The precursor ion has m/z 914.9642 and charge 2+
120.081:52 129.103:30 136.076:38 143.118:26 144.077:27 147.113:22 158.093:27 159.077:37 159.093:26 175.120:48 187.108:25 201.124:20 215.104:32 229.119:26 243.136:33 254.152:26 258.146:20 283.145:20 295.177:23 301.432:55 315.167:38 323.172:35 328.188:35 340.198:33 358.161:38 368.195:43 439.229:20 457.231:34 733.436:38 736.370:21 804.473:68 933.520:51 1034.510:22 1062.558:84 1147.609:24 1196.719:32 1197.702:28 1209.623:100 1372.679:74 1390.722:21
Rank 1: VDLEYFEEAANFLLR (prob. 90%)
Calculated mass: 1827.9043 Da
Neutral mass: 1827.914 Da
Residues the ladder does not order: V1-D2, A10-L14
Fragment assignments: 120.081 is imm F, 136.076 is imm Y, 158.093 is y1-NH3, 175.120 is y1, 187.108 is a2, 201.124 is internal DL-CO, 215.104 is b2, 229.119 is internal DL, 243.136 is internal LE, 328.188 is b3, 358.161 is internal DLE, 457.231 is b4, 733.436 is y6, 804.473 is y7, 933.520 is y8, 1062.558 is y9, 1209.623 is y10, 1372.679 is y11

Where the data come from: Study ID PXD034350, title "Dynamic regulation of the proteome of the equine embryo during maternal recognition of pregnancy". The sample was obtained from Equus caballus. Experimental condition: material: embryo (conceptus). Enzymatic digestion was performed using trypsin. Mass spectrometer Q Exactive HF, fragmentation HCD.